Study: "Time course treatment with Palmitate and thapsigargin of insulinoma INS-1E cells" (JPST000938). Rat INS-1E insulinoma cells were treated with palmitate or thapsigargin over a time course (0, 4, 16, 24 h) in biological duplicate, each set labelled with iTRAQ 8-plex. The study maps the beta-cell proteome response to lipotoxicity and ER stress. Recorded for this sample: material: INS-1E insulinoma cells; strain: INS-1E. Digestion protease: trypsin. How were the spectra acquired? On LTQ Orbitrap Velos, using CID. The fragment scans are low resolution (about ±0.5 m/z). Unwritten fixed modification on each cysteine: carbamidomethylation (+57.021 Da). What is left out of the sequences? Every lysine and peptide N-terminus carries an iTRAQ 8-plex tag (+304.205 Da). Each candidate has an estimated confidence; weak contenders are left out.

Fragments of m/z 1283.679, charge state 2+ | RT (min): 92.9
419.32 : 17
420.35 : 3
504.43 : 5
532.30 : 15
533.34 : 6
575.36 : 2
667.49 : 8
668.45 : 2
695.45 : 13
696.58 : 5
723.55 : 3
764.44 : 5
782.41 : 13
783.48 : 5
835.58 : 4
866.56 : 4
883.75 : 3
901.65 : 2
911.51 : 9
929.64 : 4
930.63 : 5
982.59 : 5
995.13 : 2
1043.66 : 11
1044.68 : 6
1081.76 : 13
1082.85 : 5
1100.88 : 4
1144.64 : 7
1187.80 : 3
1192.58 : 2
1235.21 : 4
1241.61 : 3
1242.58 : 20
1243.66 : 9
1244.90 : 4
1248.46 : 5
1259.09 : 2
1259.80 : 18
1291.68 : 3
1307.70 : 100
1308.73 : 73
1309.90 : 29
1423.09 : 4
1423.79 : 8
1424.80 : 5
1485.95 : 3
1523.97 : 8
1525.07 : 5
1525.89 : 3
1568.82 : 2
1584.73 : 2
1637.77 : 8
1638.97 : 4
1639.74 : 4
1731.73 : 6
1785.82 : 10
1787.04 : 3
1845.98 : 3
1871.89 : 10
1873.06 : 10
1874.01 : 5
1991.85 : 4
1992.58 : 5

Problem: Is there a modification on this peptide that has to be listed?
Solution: No modifications to list.

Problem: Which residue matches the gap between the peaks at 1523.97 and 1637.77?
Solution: Peak-to-peak difference 113.80; matches asparagine (N), residue mass 114.04.

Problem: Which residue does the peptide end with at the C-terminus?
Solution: Arginine [R].

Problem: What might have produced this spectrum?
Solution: NIYSFNTDPEVFLFLVSTR (high, 99%)

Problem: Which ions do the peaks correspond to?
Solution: 1307.70 is y11, 1308.73 is y11 isotope, 1242.58 is b8-NH3, 1259.80 is b8, 419.32 is b1, 532.30 is b2, 782.41 is b4, 695.45 is b3, 1081.76 is y9, 1043.66 is b6, 1873.06 is y16 isotope, 1871.89 is y16, 1243.66 is b8-NH3 isotope, 911.51 is b5-H2O, 1637.77 is y14, 667.49 is a3, 1523.97 is y13, 1144.64 is b7, 1731.73 is b12, 1044.68 is b6 isotope, 533.34 is b2 isotope, 764.44 is b4-H2O, 1525.07 is y13 isotope, 1082.85 is y9 isotope, 783.48 is b4 isotope, 696.58 is b3 isotope, 982.59 is y8, 504.43 is a2, 1638.97 is y14 isotope, 835.58 is y7, 1991.85 is b14, 929.64 is b5, 420.35 is b1 isotope, 1241.61 is b8-H2O, 1485.95 is b10, 575.36 is y5, 1192.58 is y10-H2O, 901.65 is a5, 1584.73 is b11